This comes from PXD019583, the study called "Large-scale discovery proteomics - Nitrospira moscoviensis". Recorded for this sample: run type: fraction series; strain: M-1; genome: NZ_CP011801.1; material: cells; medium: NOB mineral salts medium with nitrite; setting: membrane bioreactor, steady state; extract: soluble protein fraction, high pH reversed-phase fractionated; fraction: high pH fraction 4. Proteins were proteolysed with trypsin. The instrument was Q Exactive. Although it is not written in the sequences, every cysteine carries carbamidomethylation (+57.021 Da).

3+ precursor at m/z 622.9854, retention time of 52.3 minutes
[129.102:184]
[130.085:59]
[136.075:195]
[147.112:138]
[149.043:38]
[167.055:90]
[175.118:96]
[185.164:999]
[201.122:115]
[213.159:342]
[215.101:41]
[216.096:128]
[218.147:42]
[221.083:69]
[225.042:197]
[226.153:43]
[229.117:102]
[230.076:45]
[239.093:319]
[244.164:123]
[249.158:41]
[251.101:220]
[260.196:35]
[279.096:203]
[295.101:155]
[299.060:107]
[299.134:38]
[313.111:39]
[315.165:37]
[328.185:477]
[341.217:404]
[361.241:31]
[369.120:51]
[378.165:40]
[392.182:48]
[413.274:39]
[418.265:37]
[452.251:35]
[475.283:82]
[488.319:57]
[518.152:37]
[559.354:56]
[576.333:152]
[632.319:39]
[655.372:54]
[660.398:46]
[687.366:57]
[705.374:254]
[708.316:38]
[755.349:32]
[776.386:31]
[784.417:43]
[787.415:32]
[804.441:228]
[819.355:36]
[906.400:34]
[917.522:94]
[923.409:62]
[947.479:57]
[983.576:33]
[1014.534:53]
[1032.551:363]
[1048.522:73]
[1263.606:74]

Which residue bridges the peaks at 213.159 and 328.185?
A difference of 115.026 is observed; it matches aspartate (D), residue mass 115.027.

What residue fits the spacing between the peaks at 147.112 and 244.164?
Taking the difference yields 97.052, in agreement with proline (P), residue mass 97.053.

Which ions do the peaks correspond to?
y1	147.112
y2	244.164
y3	341.217
y6	655.372
y7	784.417
y8	947.479
y9	1048.522
y11	1263.606
b2	213.159
b3	328.185
y1-H2O	129.102
y1-NH3	130.085
y2-H2O	226.153
y4-H2O	452.251
b13-NH3^2	755.349
a2	185.164
int. LS	201.122
int. VD	215.101
int. SQ	216.096
int. DY-CO	251.101
int. DY	279.096
int. EGK	315.165
int. VDY	378.165
int. DYL	392.182
Y immonium	136.075

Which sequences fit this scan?
1. IVDYLSQTYEGKEPPK	99%

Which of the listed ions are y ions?
y1, y2, y3, y6, y7, y8, y9 and y11.